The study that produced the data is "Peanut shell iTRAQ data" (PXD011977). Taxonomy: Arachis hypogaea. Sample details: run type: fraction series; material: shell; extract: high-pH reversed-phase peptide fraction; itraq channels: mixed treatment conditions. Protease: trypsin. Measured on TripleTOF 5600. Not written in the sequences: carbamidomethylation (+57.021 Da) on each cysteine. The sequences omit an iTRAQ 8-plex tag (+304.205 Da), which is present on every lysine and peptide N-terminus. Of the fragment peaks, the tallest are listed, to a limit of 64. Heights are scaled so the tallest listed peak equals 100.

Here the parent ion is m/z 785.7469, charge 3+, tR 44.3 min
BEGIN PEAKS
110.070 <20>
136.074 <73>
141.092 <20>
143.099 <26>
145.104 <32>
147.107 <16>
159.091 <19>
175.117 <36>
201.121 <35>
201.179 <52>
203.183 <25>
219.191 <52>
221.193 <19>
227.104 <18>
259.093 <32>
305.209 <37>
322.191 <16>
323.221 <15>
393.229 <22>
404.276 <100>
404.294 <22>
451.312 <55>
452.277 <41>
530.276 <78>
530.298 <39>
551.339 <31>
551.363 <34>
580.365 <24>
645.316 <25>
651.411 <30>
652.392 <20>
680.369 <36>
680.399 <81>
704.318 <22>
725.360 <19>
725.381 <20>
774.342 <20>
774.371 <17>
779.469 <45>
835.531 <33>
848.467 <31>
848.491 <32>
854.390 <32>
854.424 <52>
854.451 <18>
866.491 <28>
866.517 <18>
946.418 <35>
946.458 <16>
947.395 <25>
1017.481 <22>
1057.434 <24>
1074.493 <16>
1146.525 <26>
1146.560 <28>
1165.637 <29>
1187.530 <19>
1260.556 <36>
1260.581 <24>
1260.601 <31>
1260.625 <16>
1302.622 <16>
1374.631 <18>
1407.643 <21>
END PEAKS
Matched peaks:
136.07: imm(Y)
451.31: y1+
854.42: b5+
452.28: b1+
1260.56: b8+
835.53: y5+
651.41: y3+
1146.53: b7+
580.37: y2+
1017.48: b6+
1407.64: b9+
725.38: b4+
Plausible peptides:
1. FSGEEYENFIALAEK, 99%
PTMs: only the fixed ones
Calculated monoisotopic mass: 2354.2256 Da
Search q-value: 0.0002
From protein: Protein disulfide-isomerase (Ahy_A07g033739, A0A445C9Y8)
Protein positions: 175-189
Species: Arachis hypogaea
Neutral mass: 2354.219 Da